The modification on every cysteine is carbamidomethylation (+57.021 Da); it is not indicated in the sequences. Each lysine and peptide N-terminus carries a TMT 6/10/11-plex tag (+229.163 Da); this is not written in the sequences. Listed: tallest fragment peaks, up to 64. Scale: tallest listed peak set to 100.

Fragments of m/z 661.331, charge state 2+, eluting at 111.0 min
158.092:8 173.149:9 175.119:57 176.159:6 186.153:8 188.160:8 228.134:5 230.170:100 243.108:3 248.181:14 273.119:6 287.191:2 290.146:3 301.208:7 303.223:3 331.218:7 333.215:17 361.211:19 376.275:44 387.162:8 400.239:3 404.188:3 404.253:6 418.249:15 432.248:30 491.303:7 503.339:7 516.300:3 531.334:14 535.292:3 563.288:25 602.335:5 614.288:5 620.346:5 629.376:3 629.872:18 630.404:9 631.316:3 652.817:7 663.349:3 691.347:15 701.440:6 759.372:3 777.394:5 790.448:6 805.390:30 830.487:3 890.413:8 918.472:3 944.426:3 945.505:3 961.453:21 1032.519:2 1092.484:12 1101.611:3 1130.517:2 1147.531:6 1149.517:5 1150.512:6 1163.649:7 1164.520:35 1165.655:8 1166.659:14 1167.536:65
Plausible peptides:
1. MAMQNLNDR (confidence 0.99)
PTMs: only the fixed ones | Molecular formula: C50[13C]4H93N16[15N]O17S2 | Share of listed intensity explained: 51% | Backbone bonds with an ion: 8 of 8 | Protein match: Keratin, type I cytoskeletal 20 (KRT20, P35900) | Measured neutral mass: 1320.647 Da
Ions assigned: 175.119 -> y1; 290.146 -> y2; 404.188 -> y3; 631.316 -> y5; 759.372 -> y6; 890.413 -> y7; 961.453 -> y8; 361.211 -> b1; 432.248 -> b2; 563.288 -> b3; 691.347 -> b4; 805.390 -> b5; 918.472 -> b6; 1032.519 -> b7; 158.092 -> y1-17; 273.119 -> y2-17; 387.162 -> y3-17; 614.288 -> y5-17; 944.426 -> y8-17; 1130.517 -> b8-17; 333.215 -> a1; 404.253 -> a2; 535.292 -> a3; 663.349 -> a4; 777.394 -> a5; 652.817 -> precursor-17(2+); 230.170 -> whole tag

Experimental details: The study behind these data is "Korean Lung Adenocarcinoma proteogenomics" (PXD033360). Source organism: Homo sapiens. Recorded for this sample: material: lung tissue; clinical group: never-smoker lung adenocarcinoma without EGFR or ALK alteration; extract: tryptic peptides, high-pH reversed-phase fraction, global proteome; fraction: 20. Proteolytic enzyme: trypsin. The spectra come from Q Exactive, and fragmentation was by HCD.